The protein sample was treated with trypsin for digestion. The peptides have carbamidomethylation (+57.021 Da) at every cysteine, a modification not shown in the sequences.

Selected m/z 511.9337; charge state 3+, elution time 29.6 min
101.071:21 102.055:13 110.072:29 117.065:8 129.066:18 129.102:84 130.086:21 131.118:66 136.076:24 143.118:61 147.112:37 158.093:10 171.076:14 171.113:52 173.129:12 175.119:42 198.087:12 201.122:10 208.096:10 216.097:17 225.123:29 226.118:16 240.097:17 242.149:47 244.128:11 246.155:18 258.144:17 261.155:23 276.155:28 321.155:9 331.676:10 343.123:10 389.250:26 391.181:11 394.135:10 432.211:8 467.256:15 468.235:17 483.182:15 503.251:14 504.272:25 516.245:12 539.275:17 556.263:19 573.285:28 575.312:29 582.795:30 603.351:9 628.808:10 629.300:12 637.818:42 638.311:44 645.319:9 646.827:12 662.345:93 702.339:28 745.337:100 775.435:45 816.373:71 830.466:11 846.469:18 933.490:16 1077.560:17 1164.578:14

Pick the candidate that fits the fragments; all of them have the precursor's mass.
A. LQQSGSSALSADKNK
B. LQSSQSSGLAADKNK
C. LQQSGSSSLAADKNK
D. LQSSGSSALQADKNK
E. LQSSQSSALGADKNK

Candidate A. Matched b and y ions per candidate: 17 for A, 7 for B, 14 for C, 7 for D and 7 for E.

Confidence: confident
Peak assignments:
147.112	y1
261.155	y2
389.250	y3
504.272	y4
575.312	y5
662.345	y6
331.676	y6++
775.435	y7
846.469	y8
933.490	y9
467.256	y9++
1077.560	y11
539.275	y11++
1164.578	y12
582.795	y12++
646.827	y13++
242.149	b2
129.102	y1-H2O
130.086	y1-NH3
244.128	y2-NH3
645.319	y6-NH3
637.818	y13-H2O++
638.311	y13-NH3++
702.339	y14-NH3++
225.123	b2-NH3
628.808	b13-NH3++
173.129	internal LS-CO
198.087	internal QS-H2O
201.122	internal LS
216.097	internal QS
101.071	immonium Q